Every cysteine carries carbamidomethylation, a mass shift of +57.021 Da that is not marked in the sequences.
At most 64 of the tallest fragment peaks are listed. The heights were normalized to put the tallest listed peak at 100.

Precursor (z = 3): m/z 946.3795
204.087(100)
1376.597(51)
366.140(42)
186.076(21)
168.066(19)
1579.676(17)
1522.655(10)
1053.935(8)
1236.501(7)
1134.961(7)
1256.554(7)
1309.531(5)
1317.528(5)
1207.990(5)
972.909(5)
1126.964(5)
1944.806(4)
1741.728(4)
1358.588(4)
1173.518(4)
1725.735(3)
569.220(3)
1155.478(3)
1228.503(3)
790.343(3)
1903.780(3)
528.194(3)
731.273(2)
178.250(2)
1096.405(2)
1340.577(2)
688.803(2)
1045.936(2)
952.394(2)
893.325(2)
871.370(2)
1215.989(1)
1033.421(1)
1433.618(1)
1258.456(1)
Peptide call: none found
Precursor neutral mass: 2836.117 Da

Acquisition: The sample was sourced from Homo sapiens. Proteins were subjected to digestion with trypsin. Fragment spectra were generated by HCD and measured on Orbitrap Fusion Lumos.